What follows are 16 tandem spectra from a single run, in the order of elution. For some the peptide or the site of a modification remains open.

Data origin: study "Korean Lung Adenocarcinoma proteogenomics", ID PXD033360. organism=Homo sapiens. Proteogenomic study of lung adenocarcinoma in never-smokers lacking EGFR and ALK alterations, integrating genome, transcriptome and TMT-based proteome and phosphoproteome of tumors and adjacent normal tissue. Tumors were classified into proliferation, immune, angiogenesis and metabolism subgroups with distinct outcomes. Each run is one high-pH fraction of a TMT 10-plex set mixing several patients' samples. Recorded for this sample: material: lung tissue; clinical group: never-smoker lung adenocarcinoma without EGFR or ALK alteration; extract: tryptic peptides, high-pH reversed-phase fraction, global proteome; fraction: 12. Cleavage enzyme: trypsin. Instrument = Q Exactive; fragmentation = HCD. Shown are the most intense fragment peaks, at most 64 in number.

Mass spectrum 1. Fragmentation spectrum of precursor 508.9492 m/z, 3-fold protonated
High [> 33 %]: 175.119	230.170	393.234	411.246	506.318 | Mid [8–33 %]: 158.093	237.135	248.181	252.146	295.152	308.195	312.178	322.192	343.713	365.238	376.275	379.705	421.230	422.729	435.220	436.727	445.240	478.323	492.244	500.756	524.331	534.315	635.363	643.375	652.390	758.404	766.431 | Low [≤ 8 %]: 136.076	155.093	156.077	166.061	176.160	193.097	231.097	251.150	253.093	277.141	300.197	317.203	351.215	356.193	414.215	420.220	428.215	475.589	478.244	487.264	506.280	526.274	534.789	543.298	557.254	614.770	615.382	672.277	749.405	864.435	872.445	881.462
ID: [TMT6plex]-YLHDNQIVHR isolated at M+1
Estimated probability: 0.99
Mods: a TMT 6/10/11-plex tag on the N-terminus | Matched intensity: 75% | Bond coverage: 9 of 9 | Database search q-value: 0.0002
Assigned peaks: y_1 at 175.119, y_2 at 312.178, y_3 at 411.246, y_4 at 524.331, y_5 at 652.390, y_6 at 766.431, y_7 at 881.462, b_1 at 393.234, b_2 at 506.318, b_3 at 643.375, b_3²⁺ at 322.192, b_4 at 758.404, b_4²⁺ at 379.705, b_5 at 872.445, b_5²⁺ at 436.727, b_6²⁺ at 500.756, y_1-NH3 at 158.093, y_2-NH3 at 295.152, y_5-NH3 at 635.363, y_6-NH3 at 749.405, y_7-NH3 at 864.435, b_5-NH3²⁺ at 428.215, b_6-NH3²⁺ at 492.244, a_1 at 365.238, a_2 at 478.323, a_3 at 615.382, VH internal at 237.135, LH internal at 251.150, HD internal at 253.093, NQI internal at 356.193, Imm-Y at 136.076, cleaved tag at 230.170

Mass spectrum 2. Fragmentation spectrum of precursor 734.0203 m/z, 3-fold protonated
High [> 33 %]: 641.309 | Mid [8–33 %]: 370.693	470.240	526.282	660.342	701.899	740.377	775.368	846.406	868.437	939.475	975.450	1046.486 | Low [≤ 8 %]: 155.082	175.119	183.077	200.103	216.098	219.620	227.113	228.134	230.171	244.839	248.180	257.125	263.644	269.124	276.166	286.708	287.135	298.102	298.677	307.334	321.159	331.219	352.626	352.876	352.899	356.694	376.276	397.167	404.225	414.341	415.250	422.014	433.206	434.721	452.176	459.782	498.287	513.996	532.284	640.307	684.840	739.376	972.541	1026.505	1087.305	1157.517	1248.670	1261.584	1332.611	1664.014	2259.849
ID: [TMT6plex]-D[Dehydrated]AQDVQASQAEADQQQTR
Estimated probability: 0.85
Mods: a TMT 6/10/11-plex tag on the N-terminus and dehydration on D1 | Precursor mass error: +1.6 ppm | Matched intensity: 74% | Bond coverage: 15 of 17 | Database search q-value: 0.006
Assigned peaks: y_1 at 175.119, y_2 at 276.166, y_3 at 404.225, y_4 at 532.284, y_5 at 660.342, y_6 at 775.368, y_7 at 846.406, y_8 at 975.450, y_9 at 1046.486, y_11 at 1261.584, y_12 at 1332.611, b_3 at 526.282, b_4 at 641.309, b_5 at 740.377, b_6 at 868.437, b_7 at 939.475, b_8 at 1026.505, y_10-NH3 at 1157.517, a_3 at 498.287, AQ internal at 200.103, SQ internal at 216.098, VQ internal at 228.134, QQ internal at 257.125, QAS-H2O internal at 269.124, QAS internal at 287.135, cleaved tag at 230.171

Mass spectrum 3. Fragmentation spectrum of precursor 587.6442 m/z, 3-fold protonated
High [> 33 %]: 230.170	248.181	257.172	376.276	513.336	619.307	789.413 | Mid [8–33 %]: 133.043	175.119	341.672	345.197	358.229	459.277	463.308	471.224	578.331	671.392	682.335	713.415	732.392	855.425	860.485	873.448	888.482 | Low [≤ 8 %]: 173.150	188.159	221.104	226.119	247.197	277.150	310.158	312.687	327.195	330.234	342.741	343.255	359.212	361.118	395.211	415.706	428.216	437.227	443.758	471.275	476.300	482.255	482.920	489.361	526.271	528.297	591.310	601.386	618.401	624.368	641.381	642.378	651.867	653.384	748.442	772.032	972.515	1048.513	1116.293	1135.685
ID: [TMT6plex]-QTC[Carbamidomethyl]LGVC[Carbamidomethyl]AEHK[TMT6plex]
Estimated probability: 0.99
Mods: a TMT 6/10/11-plex tag on the N-terminus, carbamidomethylation on C3, carbamidomethylation on C7 and a TMT 6/10/11-plex tag on K11 | Precursor mass error: -0.4 ppm | Matched intensity: 63% | Bond coverage: 10 of 10 | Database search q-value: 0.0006
Assigned peaks: y_1 at 376.276, y_2 at 513.336, y_2²⁺ at 257.172, y_3 at 642.378, y_4 at 713.415, y_5 at 873.448, y_5²⁺ at 437.227, y_6 at 972.515, b_1 at 358.229, b_2 at 459.277, b_3 at 619.307, b_4 at 732.392, b_5 at 789.413, b_6 at 888.482, b_7 at 1048.513, y_3-H2O at 624.368, y_3-H2O²⁺ at 312.687, a_1 at 330.234, a_3 at 591.310, a_6 at 860.485, C[Carbamidomethyl]AE internal at 361.118, Imm-C(cam) at 133.043, cleaved tag at 230.170

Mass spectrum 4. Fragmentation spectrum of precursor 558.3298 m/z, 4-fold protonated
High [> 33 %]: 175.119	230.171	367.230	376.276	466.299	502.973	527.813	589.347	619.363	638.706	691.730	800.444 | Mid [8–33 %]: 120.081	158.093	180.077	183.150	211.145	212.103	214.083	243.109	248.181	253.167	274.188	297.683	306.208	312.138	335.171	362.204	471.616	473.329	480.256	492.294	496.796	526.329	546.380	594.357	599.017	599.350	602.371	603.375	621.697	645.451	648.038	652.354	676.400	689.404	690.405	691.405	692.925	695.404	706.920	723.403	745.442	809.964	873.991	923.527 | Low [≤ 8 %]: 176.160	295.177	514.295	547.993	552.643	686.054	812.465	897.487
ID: [TMT6plex]-HVQELRPIARPNPGFLR isolated at M+1
Estimated probability: 0.99
Mods: a TMT 6/10/11-plex tag on the N-terminus | Matched intensity: 58% | Bond coverage: 12 of 16 | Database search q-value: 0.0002
Assigned peaks: y_1 at 175.119, y_4 at 492.294, y_5 at 589.347, y_5²⁺ at 295.177, y_7 at 800.444, y_9²⁺ at 514.295, y_11²⁺ at 619.363, y_13³⁺ at 502.973, y_16³⁺ at 621.697, b_1 at 367.230, b_2 at 466.299, b_3 at 594.357, b_3²⁺ at 297.683, b_4 at 723.403, b_4²⁺ at 362.204, b_6²⁺ at 496.796, b_14³⁺ at 599.017, b_15³⁺ at 648.038, y_1-NH3 at 158.093, y_13-NH3²⁺ at 745.442, y_14-NH3²⁺ at 809.964, y_15-NH3²⁺ at 873.991, y_16-NH3²⁺ at 923.527, b_10-NH3²⁺ at 706.920, b_12-NH3²⁺ at 812.465, a_4 at 695.404, PI-CO internal at 183.150, PI internal at 211.145, PN internal at 212.103, Imm-F at 120.081, cleaved tag at 230.171, b_14³⁺ 13C at 599.350

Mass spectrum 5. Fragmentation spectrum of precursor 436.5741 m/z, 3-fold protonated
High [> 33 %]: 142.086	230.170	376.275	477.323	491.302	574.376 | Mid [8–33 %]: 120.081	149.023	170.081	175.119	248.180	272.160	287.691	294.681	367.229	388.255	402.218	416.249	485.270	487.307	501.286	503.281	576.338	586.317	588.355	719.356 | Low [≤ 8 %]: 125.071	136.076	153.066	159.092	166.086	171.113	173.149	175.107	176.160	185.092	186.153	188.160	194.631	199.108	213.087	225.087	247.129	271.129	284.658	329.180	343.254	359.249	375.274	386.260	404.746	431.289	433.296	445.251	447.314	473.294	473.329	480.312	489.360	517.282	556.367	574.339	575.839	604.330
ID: [TMT6plex]-WSTDPDK[TMT6plex] isolated at M+1
Estimated probability: 0.99
Mods: a TMT 6/10/11-plex tag on the N-terminus and a TMT 6/10/11-plex tag on K7 | Matched intensity: 47% | Bond coverage: 6 of 6 | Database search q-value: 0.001
Assigned peaks: y_1 at 376.275, y_2 at 491.302, y_3 at 588.355, y_3²⁺ at 294.681, b_1 at 416.249, b_2 at 503.281, b_3 at 604.330, b_4 at 719.356, y_1-NH3 at 359.249, y_2-H2O at 473.294, b_2-H2O at 485.270, b_3-H2O at 586.317, a_1 at 388.255, a_3 at 576.338, Imm-W at 159.092, cleaved tag at 230.170

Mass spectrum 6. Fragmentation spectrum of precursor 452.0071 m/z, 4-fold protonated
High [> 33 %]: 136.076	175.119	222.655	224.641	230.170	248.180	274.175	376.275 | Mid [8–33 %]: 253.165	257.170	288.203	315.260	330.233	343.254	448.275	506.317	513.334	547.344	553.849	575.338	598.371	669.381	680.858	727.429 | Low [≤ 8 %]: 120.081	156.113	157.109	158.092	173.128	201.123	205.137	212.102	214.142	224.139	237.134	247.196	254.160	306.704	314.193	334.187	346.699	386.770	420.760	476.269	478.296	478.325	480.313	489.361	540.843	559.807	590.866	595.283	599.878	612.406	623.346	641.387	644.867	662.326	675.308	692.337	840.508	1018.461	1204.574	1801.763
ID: [TMT6plex]-LYYPPRPEDLRR isolated at M+1
Estimated probability: 0.99
Mods: a TMT 6/10/11-plex tag on the N-terminus | Matched intensity: 42% | Bond coverage: 6 of 11 | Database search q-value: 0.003
Assigned peaks: y_1 at 175.119, y_3²⁺ at 222.655, b_1 at 343.254, b_2 at 506.317, b_3 at 669.381, b_8²⁺ at 623.346, b_9²⁺ at 680.858, y_1-H2O at 157.109, y_1-NH3 at 158.092, y_2-NH3 at 314.193, y_3-NH3²⁺ at 214.142, y_9-NH3²⁺ at 559.807, a_1 at 315.260, a_2 at 478.325, a_3 at 641.387, PRPED internal at 595.283, PPRPED internal at 692.337, Imm-Y at 136.076, cleaved tag at 230.170

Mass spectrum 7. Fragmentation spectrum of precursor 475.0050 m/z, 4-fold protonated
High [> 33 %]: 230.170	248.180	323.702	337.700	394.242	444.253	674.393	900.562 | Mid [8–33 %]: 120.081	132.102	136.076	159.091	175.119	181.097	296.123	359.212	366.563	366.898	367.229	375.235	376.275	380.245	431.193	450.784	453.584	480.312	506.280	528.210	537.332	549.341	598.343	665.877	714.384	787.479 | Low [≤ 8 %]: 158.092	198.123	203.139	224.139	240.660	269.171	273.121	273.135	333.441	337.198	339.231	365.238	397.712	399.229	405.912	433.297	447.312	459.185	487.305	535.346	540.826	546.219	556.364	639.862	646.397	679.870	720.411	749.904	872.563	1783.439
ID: [TMT6plex]-HIGHLLPM[Oxidation]DYSANAI
Estimated probability: 0.75
Also possible: [TMT6plex]-HIGHLLP[Oxidation]MDYSANAI (prob. 0.15)
Assigned peaks (top candidate): y_1 at 132.102, y_2 at 203.139, b_1 at 367.229, b_2 at 480.312, b_2²⁺ at 240.660, b_3 at 537.332, b_3²⁺ at 269.171, b_4 at 674.393, b_4²⁺ at 337.700, b_5 at 787.479, b_5²⁺ at 394.242, b_6 at 900.562, b_6²⁺ at 450.784, a_1 at 339.231, a_4 at 646.397, a_6 at 872.563, SAN internal at 273.121, Imm-Y at 136.076, cleaved tag at 230.170

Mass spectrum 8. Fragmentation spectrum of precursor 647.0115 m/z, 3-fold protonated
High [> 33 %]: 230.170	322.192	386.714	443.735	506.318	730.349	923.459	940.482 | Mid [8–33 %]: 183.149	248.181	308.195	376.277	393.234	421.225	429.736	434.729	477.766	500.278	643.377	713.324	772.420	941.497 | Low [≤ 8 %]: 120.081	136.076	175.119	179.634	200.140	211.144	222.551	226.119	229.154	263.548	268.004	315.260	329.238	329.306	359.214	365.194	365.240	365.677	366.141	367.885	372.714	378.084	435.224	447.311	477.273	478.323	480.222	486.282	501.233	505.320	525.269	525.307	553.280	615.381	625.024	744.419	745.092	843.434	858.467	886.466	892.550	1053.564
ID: [TMT6plex]-YLHENLPIPQRNTN[Deamidated]
Estimated probability: 0.40
Also possible: [TMT6plex]-YLHENLPIPQ[Deamidated]RNTN (prob. 0.35); [TMT6plex]-YLHENLPIPQRN[Deamidated]TN (prob. 0.15)
Assigned peaks (top candidate): y_6 at 730.349, y_6²⁺ at 365.677, y_7 at 843.434, y_8 at 940.482, y_9 at 1053.564, b_1 at 393.234, b_2 at 506.318, b_3 at 643.377, b_3²⁺ at 322.192, b_4 at 772.420, b_4²⁺ at 386.714, b_5 at 886.466, b_5²⁺ at 443.735, b_6²⁺ at 500.278, y_6-NH3 at 713.324, y_8-NH3 at 923.459, b_5-H2O²⁺ at 434.729, b_5-NH3²⁺ at 435.224, a_1 at 365.240, a_2 at 478.323, a_3 at 615.381, a_5 at 858.467, LP-CO internal at 183.149, LP internal at 211.144, PQ internal at 226.119, PIP internal at 308.195, Imm-Y at 136.076, cleaved tag at 230.170

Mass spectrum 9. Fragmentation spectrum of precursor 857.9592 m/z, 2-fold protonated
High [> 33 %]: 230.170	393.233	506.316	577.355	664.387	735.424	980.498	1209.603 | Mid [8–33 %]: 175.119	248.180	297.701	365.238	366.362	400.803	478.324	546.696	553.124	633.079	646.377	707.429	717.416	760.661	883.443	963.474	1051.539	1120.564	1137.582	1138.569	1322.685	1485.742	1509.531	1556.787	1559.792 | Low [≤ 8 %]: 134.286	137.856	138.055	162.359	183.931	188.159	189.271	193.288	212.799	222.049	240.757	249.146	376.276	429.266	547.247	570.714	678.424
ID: [TMT6plex]-YLASAPPPLC[Carbamidomethyl]PSGR
Estimated probability: 0.99
Mods: a TMT 6/10/11-plex tag on the N-terminus and carbamidomethylation on C10 | Precursor mass error: -2.1 ppm | Matched intensity: 71% | Bond coverage: 7 of 13 | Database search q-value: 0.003
Assigned peaks: y_1 at 175.119, y_8 at 883.443, y_9 at 980.498, y_10 at 1051.539, y_11 at 1138.569, y_12 at 1209.603, y_13 at 1322.685, b_1 at 393.233, b_2 at 506.316, b_3 at 577.355, b_4 at 664.387, b_5 at 735.424, y_9-NH3 at 963.474, y_11-H2O at 1120.564, b_4-H2O at 646.377, b_5-H2O at 717.416, a_1 at 365.238, a_2 at 478.324, a_5 at 707.429, cleaved tag at 230.170

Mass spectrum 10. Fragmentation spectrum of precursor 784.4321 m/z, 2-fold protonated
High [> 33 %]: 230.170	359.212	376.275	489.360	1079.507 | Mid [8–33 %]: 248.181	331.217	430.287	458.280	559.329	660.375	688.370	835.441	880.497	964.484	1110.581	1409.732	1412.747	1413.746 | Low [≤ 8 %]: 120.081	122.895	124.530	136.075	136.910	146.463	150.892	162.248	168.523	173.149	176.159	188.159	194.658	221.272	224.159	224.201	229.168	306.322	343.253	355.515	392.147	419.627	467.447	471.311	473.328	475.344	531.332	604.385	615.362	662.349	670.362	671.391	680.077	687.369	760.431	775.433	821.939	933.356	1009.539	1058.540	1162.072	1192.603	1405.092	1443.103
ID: [TMT6plex]-EVTEFEDIK[TMT6plex]
Estimated probability: 0.99
Mods: a TMT 6/10/11-plex tag on the N-terminus and a TMT 6/10/11-plex tag on K9 | Precursor mass error: -3.2 ppm | Matched intensity: 73% | Bond coverage: 8 of 8 | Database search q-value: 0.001
Assigned peaks: y_1 at 376.275, y_2 at 489.360, y_3 at 604.385, y_5 at 880.497, y_6 at 1009.539, y_7 at 1110.581, b_1 at 359.212, b_2 at 458.280, b_3 at 559.329, b_4 at 688.370, b_5 at 835.441, b_6 at 964.484, b_7 at 1079.507, b_8 at 1192.603, b_4-H2O at 670.362, a_1 at 331.217, a_2 at 430.287, a_3 at 531.332, a_4 at 660.375, prec-H2O²⁺ at 775.433, FED internal at 392.147, Imm-F at 120.081, cleaved tag at 230.170

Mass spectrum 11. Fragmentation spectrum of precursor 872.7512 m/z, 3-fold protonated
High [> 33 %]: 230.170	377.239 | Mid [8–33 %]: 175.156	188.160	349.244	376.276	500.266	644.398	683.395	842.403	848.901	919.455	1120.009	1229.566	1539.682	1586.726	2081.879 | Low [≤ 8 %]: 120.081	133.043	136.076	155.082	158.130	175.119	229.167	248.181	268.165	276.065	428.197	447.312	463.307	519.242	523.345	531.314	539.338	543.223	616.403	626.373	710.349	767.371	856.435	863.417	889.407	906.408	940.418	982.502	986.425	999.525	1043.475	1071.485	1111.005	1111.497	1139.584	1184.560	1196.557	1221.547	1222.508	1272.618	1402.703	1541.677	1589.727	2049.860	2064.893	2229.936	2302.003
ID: [TMT6plex]-FPGLC[Carbamidomethyl]DYNFASDC[Carbamidomethyl]RGSYK[TMT6plex] isolated at M+1
Estimated probability: 0.99
Mods: a TMT 6/10/11-plex tag on the N-terminus, carbamidomethylation on C5, carbamidomethylation on C13 and a TMT 6/10/11-plex tag on K18 | Matched intensity: 75% | Bond coverage: 14 of 17 | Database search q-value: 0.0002
Assigned peaks: y_1 at 376.276, y_2 at 539.338, y_3 at 626.373, y_4 at 683.395, y_6 at 999.525, y_6²⁺ at 500.266, y_9 at 1272.618, y_10²⁺ at 710.349, y_11²⁺ at 767.371, y_12²⁺ at 848.901, y_13²⁺ at 906.408, y_14²⁺ at 986.425, y_16²⁺ at 1071.485, y_17²⁺ at 1120.009, b_1 at 377.239, b_3 at 531.314, b_4 at 644.398, b_6 at 919.455, b_8 at 1196.557, y_6-NH3 at 982.502, y_8-NH3 at 1184.560, y_17-H2O²⁺ at 1111.005, b_17-H2O²⁺ at 1111.497, a_1 at 349.244, a_4 at 616.403, PG internal at 155.082, PGL internal at 268.165, C[Carbamidomethyl]D internal at 276.065, PGLC[Carbamidomethyl] internal at 428.197, PGLC[Carbamidomethyl]D internal at 543.223, Imm-F at 120.081, Imm-C(cam) at 133.043, Imm-Y at 136.076, cleaved tag at 230.170

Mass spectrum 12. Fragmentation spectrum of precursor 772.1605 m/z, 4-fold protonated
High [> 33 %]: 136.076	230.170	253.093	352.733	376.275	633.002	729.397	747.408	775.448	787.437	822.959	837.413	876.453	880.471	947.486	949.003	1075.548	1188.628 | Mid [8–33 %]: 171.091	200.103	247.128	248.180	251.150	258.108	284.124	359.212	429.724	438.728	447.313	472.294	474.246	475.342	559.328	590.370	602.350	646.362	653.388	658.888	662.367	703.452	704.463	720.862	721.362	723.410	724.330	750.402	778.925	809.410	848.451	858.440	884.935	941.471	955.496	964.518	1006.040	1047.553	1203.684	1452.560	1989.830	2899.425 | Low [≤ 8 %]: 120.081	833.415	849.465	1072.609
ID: [TMT6plex]-ELSSTEAQLHDAQELLQEETRAK[TMT6plex] isolated at M+1
Estimated probability: 0.99
Mods: a TMT 6/10/11-plex tag on the N-terminus and a TMT 6/10/11-plex tag on K23 | Matched intensity: 74% | Bond coverage: 18 of 22 | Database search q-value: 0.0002
Assigned peaks: y_1 at 376.275, y_2 at 447.313, y_4 at 704.463, y_4²⁺ at 352.733, y_8 at 1203.684, y_8²⁺ at 602.350, y_9²⁺ at 658.888, y_10²⁺ at 723.410, y_11²⁺ at 787.437, y_12²⁺ at 822.959, y_13²⁺ at 880.471, y_14²⁺ at 949.003, y_14³⁺ at 633.002, b_1 at 359.212, b_2 at 472.294, b_3 at 559.328, b_4 at 646.362, b_5 at 747.408, b_6 at 876.453, b_7 at 947.486, b_8 at 1075.548, b_9 at 1188.628, b_11²⁺ at 720.862, b_14²⁺ at 884.935, b_15²⁺ at 941.471, y_11-NH3²⁺ at 778.925, b_5-H2O at 729.397, b_6-H2O at 858.440, a_6 at 848.451, a_8 at 1047.553, AQ internal at 200.103, LH internal at 251.150, HD internal at 253.093, QE internal at 258.108, cleaved tag at 230.170, b_11²⁺ 13C at 721.362

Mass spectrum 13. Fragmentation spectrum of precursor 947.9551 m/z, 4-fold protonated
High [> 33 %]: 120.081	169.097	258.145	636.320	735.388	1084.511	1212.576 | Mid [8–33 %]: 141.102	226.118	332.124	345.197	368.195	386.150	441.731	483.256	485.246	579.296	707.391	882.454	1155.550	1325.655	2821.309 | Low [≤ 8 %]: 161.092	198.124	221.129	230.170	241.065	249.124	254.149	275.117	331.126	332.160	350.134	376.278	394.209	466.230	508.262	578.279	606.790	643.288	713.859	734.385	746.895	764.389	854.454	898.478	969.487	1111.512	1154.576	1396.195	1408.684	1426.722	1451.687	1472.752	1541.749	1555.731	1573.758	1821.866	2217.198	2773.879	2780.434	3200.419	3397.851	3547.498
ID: [TMT6plex]-DYAGVFSDAGLTFTSSSGQQTAQRAELQC[Carbamidomethyl]PQPAA
Estimated probability: 0.98
Mods: a TMT 6/10/11-plex tag on the N-terminus and carbamidomethylation on C29 | Precursor mass error: -1.0 ppm | Matched intensity: 82% | Bond coverage: 16 of 33 | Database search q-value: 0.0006
Assigned peaks: y_2 at 161.092, y_3 at 258.145, y_5 at 483.256, y_6 at 643.288, b_1 at 345.197, b_2 at 508.262, b_3 at 579.296, b_4 at 636.320, b_5 at 735.388, b_6 at 882.454, b_7 at 969.487, b_8 at 1084.511, b_9 at 1155.550, b_10 at 1212.576, b_11 at 1325.655, b_13 at 1573.758, y_4-H2O at 368.195, y_5-NH3 at 466.230, b_12-H2O at 1408.684, a_5 at 707.391, a_6 at 854.454, PA-CO internal at 141.102, PA internal at 169.097, PQ-CO internal at 198.124, TF-CO internal at 221.129, PQ internal at 226.118, TF internal at 249.124, SDAG internal at 331.126, FSD-H2O internal at 332.124, FSD internal at 350.134, QC[Carbamidomethyl]P internal at 386.150, PQPA internal at 394.209, QRAE internal at 485.246, Imm-F at 120.081, cleaved tag at 230.170

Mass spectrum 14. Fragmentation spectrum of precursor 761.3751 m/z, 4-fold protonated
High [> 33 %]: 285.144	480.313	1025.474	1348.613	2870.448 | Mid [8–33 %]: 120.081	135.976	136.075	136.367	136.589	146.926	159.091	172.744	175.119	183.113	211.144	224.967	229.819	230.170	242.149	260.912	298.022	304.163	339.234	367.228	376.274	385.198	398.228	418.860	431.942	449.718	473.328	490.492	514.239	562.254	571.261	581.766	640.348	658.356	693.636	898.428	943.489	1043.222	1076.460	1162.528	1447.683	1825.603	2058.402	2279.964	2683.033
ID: [TMT6plex]-HLC[Carbamidomethyl]EEENLLQVVWHSMQDEFIR isolated at M+1
Estimated probability: 0.98
Mods: a TMT 6/10/11-plex tag on the N-terminus and carbamidomethylation on C3 | Matched intensity: 54% | Bond coverage: 12 of 21 | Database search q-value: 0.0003
Assigned peaks: y_1 at 175.119, y_8 at 1025.474, y_9 at 1162.528, y_9²⁺ at 581.766, y_10 at 1348.613, y_11 at 1447.683, b_1 at 367.228, b_2 at 480.313, b_3 at 640.348, b_4²⁺ at 385.198, b_5 at 898.428, b_5²⁺ at 449.718, b_6²⁺ at 514.239, b_7²⁺ at 571.261, b_7-H2O²⁺ at 562.254, a_1 at 339.234, LQ internal at 242.149, Imm-F at 120.081, Imm-W at 159.091, cleaved tag at 230.170

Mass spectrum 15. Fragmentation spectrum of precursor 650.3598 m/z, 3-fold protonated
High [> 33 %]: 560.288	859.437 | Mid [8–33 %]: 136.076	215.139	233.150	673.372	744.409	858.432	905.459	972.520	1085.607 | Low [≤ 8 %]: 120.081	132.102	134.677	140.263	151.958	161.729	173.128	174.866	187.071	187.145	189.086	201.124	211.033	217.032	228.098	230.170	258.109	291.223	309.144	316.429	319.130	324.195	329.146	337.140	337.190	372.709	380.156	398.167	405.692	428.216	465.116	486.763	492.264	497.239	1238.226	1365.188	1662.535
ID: [TMT6plex]-DSQIADILSTSGTVVTI
Estimated probability: 0.99
Mods: a TMT 6/10/11-plex tag on the N-terminus | Precursor mass error: +0.4 ppm | Matched intensity: 67% | Bond coverage: 8 of 16 | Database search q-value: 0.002
Assigned peaks: y_1 at 132.102, y_2 at 233.150, b_3 at 560.288, b_4 at 673.372, b_5 at 744.409, b_6 at 859.437, b_7 at 972.520, b_8 at 1085.607, y_2-H2O at 215.139, LS-CO internal at 173.128, AD internal at 187.071, ST internal at 189.086, LS internal at 201.124, QIAD internal at 428.216, cleaved tag at 230.170

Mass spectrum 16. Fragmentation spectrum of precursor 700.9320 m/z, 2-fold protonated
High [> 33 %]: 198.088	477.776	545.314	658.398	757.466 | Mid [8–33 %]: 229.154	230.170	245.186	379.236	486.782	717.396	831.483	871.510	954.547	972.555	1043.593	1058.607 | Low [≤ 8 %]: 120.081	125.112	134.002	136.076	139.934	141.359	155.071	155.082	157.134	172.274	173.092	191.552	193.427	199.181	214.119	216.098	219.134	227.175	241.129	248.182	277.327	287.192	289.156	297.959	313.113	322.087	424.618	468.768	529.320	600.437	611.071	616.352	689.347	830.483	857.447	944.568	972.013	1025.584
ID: [TMT6plex]-LSDLVNTAILI
Estimated probability: 0.99
Mods: a TMT 6/10/11-plex tag on the N-terminus | Precursor mass error: +0.4 ppm | Matched intensity: 67% | Bond coverage: 8 of 10 | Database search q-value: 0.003
Assigned peaks: y_2 at 245.186, y_10 at 1058.607, b_3 at 545.314, b_4 at 658.398, b_5 at 757.466, b_6 at 871.510, b_7 at 972.555, b_8 at 1043.593, y_2-H2O at 227.175, b_7-H2O at 954.547, b_8-H2O at 1025.584, a_7 at 944.568, TA-H2O internal at 155.082, TA internal at 173.092, NT-H2O internal at 198.088, VN internal at 214.119, NT internal at 216.098, cleaved tag at 230.170